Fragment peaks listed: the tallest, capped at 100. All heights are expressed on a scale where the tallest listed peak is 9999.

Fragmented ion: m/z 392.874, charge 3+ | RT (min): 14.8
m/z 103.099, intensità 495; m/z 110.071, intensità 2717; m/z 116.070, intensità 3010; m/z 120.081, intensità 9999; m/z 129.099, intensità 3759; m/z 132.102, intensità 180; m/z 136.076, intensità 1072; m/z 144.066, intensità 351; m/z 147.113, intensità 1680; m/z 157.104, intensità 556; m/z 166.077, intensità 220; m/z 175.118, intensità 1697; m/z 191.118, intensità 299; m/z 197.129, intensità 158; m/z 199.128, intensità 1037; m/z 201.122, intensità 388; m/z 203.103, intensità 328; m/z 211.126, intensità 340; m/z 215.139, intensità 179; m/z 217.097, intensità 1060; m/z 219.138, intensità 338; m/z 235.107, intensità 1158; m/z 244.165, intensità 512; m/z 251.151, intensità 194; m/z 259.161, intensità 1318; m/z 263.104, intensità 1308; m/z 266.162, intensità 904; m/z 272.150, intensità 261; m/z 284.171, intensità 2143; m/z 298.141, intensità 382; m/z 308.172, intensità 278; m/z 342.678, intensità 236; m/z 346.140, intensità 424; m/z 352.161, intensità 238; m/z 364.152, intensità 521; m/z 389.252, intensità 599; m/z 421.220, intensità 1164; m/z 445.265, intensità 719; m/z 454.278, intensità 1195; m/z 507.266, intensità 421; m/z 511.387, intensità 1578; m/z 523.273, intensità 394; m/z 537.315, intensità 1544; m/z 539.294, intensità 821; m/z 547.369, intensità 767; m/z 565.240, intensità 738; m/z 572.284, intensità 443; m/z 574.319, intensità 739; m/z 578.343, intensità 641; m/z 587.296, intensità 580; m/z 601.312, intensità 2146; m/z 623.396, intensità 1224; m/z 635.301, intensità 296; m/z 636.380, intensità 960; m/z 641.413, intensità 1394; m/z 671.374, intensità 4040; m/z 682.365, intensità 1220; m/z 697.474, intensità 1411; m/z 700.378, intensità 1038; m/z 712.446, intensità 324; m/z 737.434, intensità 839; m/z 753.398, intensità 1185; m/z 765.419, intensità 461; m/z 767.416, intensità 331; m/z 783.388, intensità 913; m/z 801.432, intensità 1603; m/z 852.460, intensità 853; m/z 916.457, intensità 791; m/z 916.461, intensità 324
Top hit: IFDTVM(+15.99)GIHK
Confidence: near certain
Modified residues: oxidation on M6
Calculated mass: 1175.6009 Da
Bond coverage: 8 of 9
Residues whose order the peaks leave open: I1-F2
Ion assignments: imm H = 110.071; imm F = 120.081; y1 = 147.113; y3 2+ = 199.128; y2-H2O = 266.162; y2 = 284.171; int(GIH) = 308.172; int(FDT-H2O) = 346.140; int(FDT) = 364.152; y4 = 454.278; y5-CH4SO = 537.315; y5 = 601.312; y6-CH4SO = 636.380; y6 = 700.378; y7-CH4SO = 737.434; y7 = 801.432; y8-CH4SO = 852.460; y8 = 916.457

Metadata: Enzyme used for proteolysis: trypsin.